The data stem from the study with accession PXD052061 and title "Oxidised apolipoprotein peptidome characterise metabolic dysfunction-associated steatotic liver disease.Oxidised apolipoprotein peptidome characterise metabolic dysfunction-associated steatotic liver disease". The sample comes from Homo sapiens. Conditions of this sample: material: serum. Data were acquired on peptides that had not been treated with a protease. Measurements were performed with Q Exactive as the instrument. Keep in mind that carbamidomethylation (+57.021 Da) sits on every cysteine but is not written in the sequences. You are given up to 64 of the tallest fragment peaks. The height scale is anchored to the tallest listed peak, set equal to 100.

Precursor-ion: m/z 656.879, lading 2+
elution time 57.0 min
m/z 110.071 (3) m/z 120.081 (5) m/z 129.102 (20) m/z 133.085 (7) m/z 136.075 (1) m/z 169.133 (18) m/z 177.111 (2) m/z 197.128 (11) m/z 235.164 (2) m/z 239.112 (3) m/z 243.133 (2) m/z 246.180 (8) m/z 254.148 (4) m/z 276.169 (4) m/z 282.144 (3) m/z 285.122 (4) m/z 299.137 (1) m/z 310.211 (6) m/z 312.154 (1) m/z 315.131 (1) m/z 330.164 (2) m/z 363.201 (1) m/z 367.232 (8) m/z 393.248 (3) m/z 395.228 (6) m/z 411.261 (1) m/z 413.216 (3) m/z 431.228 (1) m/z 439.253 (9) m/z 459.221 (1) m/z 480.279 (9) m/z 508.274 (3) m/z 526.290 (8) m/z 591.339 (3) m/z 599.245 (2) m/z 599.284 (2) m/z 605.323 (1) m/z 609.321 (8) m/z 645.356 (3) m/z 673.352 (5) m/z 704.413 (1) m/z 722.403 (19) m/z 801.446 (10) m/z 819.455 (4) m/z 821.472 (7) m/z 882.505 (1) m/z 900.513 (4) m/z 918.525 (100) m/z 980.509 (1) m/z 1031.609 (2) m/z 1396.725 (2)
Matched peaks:
mz,ion
246.180,y2
393.248,y3
480.279,y4
609.321,y5
722.403,y6
821.472,y7
918.525,y8
1031.609,y9
282.144,b3
395.228,b4
900.513,y8-H2O
254.148,a3
367.232,a4
169.133,PV-CO internal
197.128,PV internal
243.133,LE internal
276.169,FK internal
310.211,LPV internal
312.154,LES-H2O internal
330.164,LES internal
363.201,SFK internal
439.253,PVLE internal
673.352,PVLESF internal
120.081,Imm-F
Call: (pyro)-QGLLPVLESFKV (prob. 0.99)
Modified residues: cyclisation to pyroglutamate on the N-terminus
Chemical formula: C63H101N13O17
Calculated mass: 1311.7438 Da
Intensity explained: 73%
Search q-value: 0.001
Source protein: Apolipoprotein A-I (APOA1, P02647)
Taxon: Homo sapiens
Residues the ladder does not order: Q1-L3, K11-V12